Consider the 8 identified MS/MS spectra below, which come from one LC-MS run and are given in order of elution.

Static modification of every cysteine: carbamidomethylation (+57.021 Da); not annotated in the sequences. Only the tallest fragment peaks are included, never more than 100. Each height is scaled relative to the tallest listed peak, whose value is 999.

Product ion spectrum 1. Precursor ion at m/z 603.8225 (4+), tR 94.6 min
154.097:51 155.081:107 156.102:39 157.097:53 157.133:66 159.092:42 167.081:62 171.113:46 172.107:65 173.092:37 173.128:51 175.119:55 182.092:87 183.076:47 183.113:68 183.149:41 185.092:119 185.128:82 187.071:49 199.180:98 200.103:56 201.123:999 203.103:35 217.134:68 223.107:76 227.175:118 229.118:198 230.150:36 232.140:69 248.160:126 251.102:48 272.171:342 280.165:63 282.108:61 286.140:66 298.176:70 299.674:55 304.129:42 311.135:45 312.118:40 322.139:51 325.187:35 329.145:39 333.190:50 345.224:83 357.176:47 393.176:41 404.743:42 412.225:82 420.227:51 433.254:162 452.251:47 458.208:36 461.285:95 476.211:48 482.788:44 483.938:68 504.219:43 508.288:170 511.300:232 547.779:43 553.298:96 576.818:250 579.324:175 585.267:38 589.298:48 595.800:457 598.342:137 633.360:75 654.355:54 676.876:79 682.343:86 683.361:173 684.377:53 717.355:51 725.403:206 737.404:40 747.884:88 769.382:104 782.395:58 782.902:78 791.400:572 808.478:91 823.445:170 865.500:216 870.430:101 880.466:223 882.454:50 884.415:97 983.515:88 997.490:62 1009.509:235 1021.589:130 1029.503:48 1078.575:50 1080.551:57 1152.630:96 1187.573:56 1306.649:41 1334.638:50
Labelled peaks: 461.285 -> y4+, 598.342 -> y5+ +H, 299.674 -> y5++, 808.478 -> y7+ +PI, 404.743 -> y7++, 865.500 -> y8+ +G, 433.254 -> y8++, 482.788 -> y9++ +V, 1021.589 -> y10+ +G, 511.300 -> y10++, 1152.630 -> y11+ +M, 576.818 -> y11++, 633.360 -> y12++ +I, 676.876 -> y13++ +S, 725.403 -> y14++ +P, 483.938 -> y14+++, 185.128 -> b2+ +IA, 589.298 -> b6-H2O+, 717.355 -> b8-H2O+, 157.133 -> a2+, 280.165 -> int PSI-H2O, 286.140 -> int GLD, 298.176 -> int PSI, 304.129 -> int ASY-H2O, 322.139 -> int ASY, 357.176 -> int AGLD, 393.176 -> int ASYA
ID: IASYATAGLDPSIMGVGPIHASRK
Estimated confidence: almost certain
Probably co-isolated: QAEGPFAYLGR, 2+, precursor 604.81. Ions: 175.119 -> y1+, 200.103 -> b2+, 232.140 -> y2+, 329.145 -> b3+, 345.224 -> y3+, 508.288 -> y4+, 579.324 -> y5+, 823.445 -> y7+, 880.466 -> y8+, 1009.509 -> y9+, 1080.551 -> y10+

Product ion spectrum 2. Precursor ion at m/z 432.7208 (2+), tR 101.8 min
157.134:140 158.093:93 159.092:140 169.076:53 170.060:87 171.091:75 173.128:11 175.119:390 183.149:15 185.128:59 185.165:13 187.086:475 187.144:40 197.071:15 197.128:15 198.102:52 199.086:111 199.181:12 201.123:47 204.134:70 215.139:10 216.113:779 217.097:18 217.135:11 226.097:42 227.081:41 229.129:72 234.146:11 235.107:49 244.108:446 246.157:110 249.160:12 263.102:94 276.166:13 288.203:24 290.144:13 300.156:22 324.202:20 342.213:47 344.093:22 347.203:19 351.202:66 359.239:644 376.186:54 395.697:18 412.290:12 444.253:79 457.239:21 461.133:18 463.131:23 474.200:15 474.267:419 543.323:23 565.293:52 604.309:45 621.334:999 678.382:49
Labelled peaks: 175.119 -> y1+ +R, 246.157 -> y2+ +A, 359.239 -> y3+ +L, 474.267 -> y4+ +D, 621.334 -> y5+ +F, 244.108 -> b2+ +GW, 158.093 -> y1-NH3+, 229.129 -> y2-NH3+, 342.213 -> y3-NH3+, 457.239 -> y4-NH3+, 604.309 -> y5-NH3+, 395.697 -> y6-NH3++, 226.097 -> b2-H2O+, 216.113 -> a2+, 157.134 -> int LA-CO, 185.128 -> int LA, 235.107 -> int FD-CO, 263.102 -> int FD, 300.156 -> int DLA, 376.186 -> int FDL, 159.092 -> Imm-W
ID: GWFDLAR
Estimated confidence: almost certain

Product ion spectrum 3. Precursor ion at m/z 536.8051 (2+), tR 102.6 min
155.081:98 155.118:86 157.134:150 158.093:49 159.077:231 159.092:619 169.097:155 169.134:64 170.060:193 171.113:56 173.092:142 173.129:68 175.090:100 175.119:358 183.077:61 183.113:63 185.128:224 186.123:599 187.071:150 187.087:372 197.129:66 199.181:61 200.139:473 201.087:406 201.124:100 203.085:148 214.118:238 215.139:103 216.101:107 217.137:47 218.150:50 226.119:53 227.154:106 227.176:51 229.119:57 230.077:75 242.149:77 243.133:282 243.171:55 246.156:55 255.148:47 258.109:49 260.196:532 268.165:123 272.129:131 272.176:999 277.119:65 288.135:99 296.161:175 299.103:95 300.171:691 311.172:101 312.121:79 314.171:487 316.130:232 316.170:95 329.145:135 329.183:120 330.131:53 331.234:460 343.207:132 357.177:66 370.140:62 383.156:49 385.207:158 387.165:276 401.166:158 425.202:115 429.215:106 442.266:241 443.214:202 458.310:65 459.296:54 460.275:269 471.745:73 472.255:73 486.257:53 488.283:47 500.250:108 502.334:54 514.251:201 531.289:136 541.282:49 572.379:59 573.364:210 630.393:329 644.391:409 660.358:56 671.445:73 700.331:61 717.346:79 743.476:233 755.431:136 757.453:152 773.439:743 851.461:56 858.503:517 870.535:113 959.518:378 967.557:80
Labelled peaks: 260.196 -> y2+ +KL, 331.234 -> y3+ +A, 460.275 -> y4+ +E, 573.364 -> y5+ +I, 644.391 -> y6+ +A, 773.439 -> y7+ +E, 959.518 -> y8+ +W, 300.171 -> b2+ +IW, 429.215 -> b3+ +E, 500.250 -> b4+ +A, 243.171 -> y2-NH3+, 442.266 -> y4-H2O+, 755.431 -> y7-H2O+, 471.745 -> y8-NH3++, 272.176 -> a2+, 472.255 -> a4+, 296.161 -> int EAI-H2O, 311.172 -> int EAK-H2O, 314.171 -> int EAI, 329.183 -> int EAK, 385.207 -> int AIEA, 387.165 -> int WEA, 443.214 -> int EAIE, 159.092 -> Imm-W
ID: IWEAIEAKL
Estimated confidence: almost certain
Probably co-isolated: NVDLGALLTR, 2+, precursor 536.31. Ions: 175.119 -> y1+, 214.118 -> b2+, 329.145 -> b3+, 502.334 -> y4+, 630.393 -> y6+, 743.476 -> y7+, 858.503 -> y8+

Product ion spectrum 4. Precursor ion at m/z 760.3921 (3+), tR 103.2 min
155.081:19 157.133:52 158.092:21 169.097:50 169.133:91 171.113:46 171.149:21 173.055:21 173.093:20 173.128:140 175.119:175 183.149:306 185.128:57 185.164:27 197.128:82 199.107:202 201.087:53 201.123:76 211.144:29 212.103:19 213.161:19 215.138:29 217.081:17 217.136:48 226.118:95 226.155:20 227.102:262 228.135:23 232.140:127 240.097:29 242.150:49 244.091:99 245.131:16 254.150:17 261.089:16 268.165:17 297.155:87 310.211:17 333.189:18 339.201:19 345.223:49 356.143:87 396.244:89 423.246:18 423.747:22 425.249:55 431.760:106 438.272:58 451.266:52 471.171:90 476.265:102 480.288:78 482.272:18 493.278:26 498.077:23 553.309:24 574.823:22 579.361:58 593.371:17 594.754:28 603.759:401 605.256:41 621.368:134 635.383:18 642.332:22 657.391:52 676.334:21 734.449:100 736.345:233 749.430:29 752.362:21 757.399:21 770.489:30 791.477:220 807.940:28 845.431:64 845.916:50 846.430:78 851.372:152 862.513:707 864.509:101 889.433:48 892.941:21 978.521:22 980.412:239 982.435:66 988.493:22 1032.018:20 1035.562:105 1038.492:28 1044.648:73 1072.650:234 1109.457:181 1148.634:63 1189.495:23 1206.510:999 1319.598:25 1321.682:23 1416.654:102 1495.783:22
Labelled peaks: 175.119 -> y1+ +R, 232.140 -> y2+ +G, 345.223 -> y3+ +L, 476.265 -> y4+ +M, 736.345 -> y6+ +ME, 851.372 -> y7+ +D, 980.412 -> y8+ +E, 1109.457 -> y9+ +E, 1206.510 -> y10+ +P, 603.759 -> y10++, 1319.598 -> y11+ +I, 1416.654 -> y12+ +P, 226.155 -> b2+ +KP, 425.249 -> b4+ +QA, 621.368 -> b6+ +PV, 734.449 -> b7+ +I, 791.477 -> b8+ +G, 396.244 -> b8++, 862.513 -> b9+ +A, 431.760 -> b9++, 480.288 -> b10++ +P, 1072.650 -> b11+ +I, 158.092 -> y1-NH3+, 1189.495 -> y10-NH3+, 594.754 -> y10-H2O++, 169.097 -> b3-NH3++, 423.246 -> b9-NH3++, 892.941 -> b17-H2O++, 1044.648 -> a11+, 169.133 -> int PV-CO, 171.113 -> int IG, 183.149 -> int PI-CO, 185.164 -> int VI-CO, 197.128 -> int PV, 199.107 -> int PE-CO, 211.144 -> int PI, 213.161 -> int VI, 217.136 -> int ML-CO, 226.118 -> int PQ, 227.102 -> int PE, 242.150 -> int IGA, 245.131 -> int ML, 261.089 -> int ME, 268.165 -> int APV, 297.155 -> int PQA, 310.211 -> int PVI, 339.201 -> int IGAP, 356.143 -> int PEE, 438.272 -> int PVIGA, 471.171 -> int PEED, 493.278 -> int PQAPV, 423.747 -> b9-NH3++ 13C
ID: KPQAPVIGAPIPEEDMEMLGR as its M+1 isotope
Estimated confidence: highly likely

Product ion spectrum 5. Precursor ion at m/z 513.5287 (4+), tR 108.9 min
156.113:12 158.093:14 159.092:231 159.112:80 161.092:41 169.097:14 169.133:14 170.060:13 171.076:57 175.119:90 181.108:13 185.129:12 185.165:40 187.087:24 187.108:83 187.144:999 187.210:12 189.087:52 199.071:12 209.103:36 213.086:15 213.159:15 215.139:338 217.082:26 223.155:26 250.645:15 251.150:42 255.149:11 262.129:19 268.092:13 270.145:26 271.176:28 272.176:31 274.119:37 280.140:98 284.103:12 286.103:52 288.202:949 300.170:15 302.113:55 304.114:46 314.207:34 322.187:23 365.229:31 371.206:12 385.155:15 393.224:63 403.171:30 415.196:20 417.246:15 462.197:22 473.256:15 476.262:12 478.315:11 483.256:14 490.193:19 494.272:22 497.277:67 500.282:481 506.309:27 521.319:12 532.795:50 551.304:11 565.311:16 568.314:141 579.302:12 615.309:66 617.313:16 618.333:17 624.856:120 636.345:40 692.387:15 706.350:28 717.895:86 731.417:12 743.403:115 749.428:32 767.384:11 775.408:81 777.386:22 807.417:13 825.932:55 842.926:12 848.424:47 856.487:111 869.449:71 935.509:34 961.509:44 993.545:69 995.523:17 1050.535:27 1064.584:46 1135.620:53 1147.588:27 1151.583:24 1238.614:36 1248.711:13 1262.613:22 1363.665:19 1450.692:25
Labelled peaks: 175.119 -> y1+ +R, 288.202 -> y2+ +L, 500.282 -> y4+ +PD, 250.645 -> y4++, 615.309 -> y5+ +D, 743.403 -> y6+ +K, 856.487 -> y7+ +L, 993.545 -> y8+ +H, 497.277 -> y8++, 1064.584 -> y9+ +A, 532.795 -> y9++, 1135.620 -> y10+ +A, 568.314 -> y10++, 1248.711 -> y11+ +L, 624.856 -> y11++, 717.895 -> y12++ +W, 775.408 -> y13++ +D, 825.932 -> y14++ +T, 869.449 -> y15++ +S, 215.139 -> b2+ +TL, 314.207 -> b3+ +V, 617.313 -> b6+ +STD, 158.093 -> y1-NH3+, 271.176 -> y2-NH3+, 483.256 -> y4-NH3+, 187.144 -> a2+, 159.112 -> int VS-CO, 161.092 -> int ST-CO, 169.097 -> int VS-H2O, 171.076 -> int ST-H2O, 181.108 -> int AH-CO, 185.129 -> int LA, 185.165 -> int LV-CO, 187.108 -> int VS, 189.087 -> int ST, 199.071 -> int TD-H2O, 209.103 -> int AH, 213.086 -> int DP, 213.159 -> int LV, 217.082 -> int TD, 223.155 -> int HL-CO, 251.150 -> int HL, 272.176 -> int WL-CO, 274.119 -> int DW-CO, 280.140 -> int AAH, 286.103 -> int STD-H2O, 300.170 -> int WL, 302.113 -> int DW, 304.114 -> int STD, 322.187 -> int AHL, 371.206 -> int WLA, 393.224 -> int LAAH, 415.196 -> int DWL, 490.193 -> int STDW, 494.272 -> int HLKD, 159.092 -> Imm-W
ID: TLVSTDWLAAHLKDPDLR
Estimated confidence: almost certain

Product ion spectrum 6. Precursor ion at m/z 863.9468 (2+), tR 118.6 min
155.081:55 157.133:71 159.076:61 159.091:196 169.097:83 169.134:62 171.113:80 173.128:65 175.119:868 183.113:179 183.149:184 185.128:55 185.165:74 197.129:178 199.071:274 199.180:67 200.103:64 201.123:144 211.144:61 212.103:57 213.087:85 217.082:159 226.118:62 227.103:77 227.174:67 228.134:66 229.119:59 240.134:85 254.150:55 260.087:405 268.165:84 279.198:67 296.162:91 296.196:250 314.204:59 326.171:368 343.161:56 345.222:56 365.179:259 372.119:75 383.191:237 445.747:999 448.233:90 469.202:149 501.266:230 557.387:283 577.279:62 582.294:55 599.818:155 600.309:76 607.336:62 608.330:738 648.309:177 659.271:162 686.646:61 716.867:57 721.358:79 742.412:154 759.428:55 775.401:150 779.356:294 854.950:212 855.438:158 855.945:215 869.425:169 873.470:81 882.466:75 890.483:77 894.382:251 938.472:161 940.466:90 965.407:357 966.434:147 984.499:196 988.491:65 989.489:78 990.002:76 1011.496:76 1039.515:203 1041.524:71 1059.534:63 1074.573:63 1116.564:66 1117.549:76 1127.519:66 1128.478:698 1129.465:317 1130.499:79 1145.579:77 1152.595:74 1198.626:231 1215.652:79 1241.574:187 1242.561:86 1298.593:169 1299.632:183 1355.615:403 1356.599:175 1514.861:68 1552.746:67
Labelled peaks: 175.119 -> y1+ +R, 557.387 -> y4+ +LLR, 890.483 -> y7+ +MSD, 445.747 -> y7++, 1215.652 -> y10+ +PLD, 608.330 -> y10++, 296.162 -> b3+ +[Gln->pyro-Glu]-QAL, 383.191 -> b4+ +S, 1552.746 -> b14+, 742.412 -> y6-NH3+, 873.470 -> y7-NH3+, 988.491 -> y8-NH3+, 1198.626 -> y10-NH3+, 599.818 -> y10-NH3++, 365.179 -> b4-H2O+, 155.081 -> a2+, 268.165 -> a3+, 854.950 -> precursor-H2O++, 855.438 -> precursor-NH3++, 326.171 -> int PLD, 659.271 -> int PLDMSD, 855.945 -> precursor-NH3++ 13C, 989.489 -> y8-NH3+ 13C
ID: [Gln->pyro-Glu]-QALSEPLDMSDLLRR
Estimated confidence: highly likely

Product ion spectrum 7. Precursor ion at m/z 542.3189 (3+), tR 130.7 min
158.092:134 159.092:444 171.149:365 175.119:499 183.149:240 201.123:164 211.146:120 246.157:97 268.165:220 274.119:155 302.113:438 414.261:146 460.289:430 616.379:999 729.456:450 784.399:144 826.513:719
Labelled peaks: 175.119 -> y1+ +R, 460.289 -> y4+ +ATL, 616.379 -> y6+ +GV, 729.456 -> y7+ +L, 826.513 -> y8+ +P, 158.092 -> y1-NH3+, 171.149 -> a2+, 183.149 -> int PL-CO, 201.123 -> int IS, 211.146 -> int PL, 268.165 -> int PLG, 274.119 -> int DW-CO, 302.113 -> int DW, 159.092 -> Imm-W
ID: VVDWISVPLGVATLR
Estimated confidence: highly likely

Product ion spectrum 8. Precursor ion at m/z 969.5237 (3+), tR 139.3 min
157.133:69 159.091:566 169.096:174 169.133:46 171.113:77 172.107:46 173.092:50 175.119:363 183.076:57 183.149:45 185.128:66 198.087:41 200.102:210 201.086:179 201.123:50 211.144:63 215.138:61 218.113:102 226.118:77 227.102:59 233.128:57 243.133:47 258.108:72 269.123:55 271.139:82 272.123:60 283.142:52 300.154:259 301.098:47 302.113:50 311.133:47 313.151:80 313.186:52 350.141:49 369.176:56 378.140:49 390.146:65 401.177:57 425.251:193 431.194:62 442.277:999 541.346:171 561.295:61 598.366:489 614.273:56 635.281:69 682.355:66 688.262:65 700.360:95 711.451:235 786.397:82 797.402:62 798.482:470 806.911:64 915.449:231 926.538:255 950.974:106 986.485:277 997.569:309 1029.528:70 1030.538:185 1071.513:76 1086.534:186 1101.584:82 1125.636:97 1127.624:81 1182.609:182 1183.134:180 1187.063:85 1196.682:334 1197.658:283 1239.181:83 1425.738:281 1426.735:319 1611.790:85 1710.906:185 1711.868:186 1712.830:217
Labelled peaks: 175.119 -> y1+ +R, 442.277 -> y4+ +PAV, 541.346 -> y5+ +V, 598.366 -> y6+ +G, 711.451 -> y7+ +L, 798.482 -> y8+ +S, 926.538 -> y9+ +Q, 997.569 -> y10+ +A, 1125.636 -> y11+ +Q, 1196.682 -> y12+ +A, 185.128 -> b2+ +AL, 300.154 -> b3+ +D, 431.194 -> b4+ +M, 1029.528 -> b9+, 1425.738 -> b13+, 425.251 -> y4-NH3+, 797.402 -> b14-H2O++, 157.133 -> a2+, 169.096 -> int PA, 171.113 -> int VA, 172.107 -> int AQ-CO, 200.102 -> int AQ, 201.123 -> int LS, 215.138 -> int LE-CO, 243.133 -> int LE, 271.139 -> int AQA, 302.113 -> int DW, 682.355 -> int PAIDWV, 159.091 -> Imm-W, 1426.735 -> b13+ 13C
ID: ALDMLSLERPAIDWVAQAQSLGVPAVR
Estimated confidence: almost certain

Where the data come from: Species listed for the study: Alteromonas macleodii and Ruegeria pomeroyi DSS-3. Sample conditions: strain: DSS-3; material: cells; medium: acetate. The proteins were cleaved with trypsin. The peptides were measured on Orbitrap Fusion.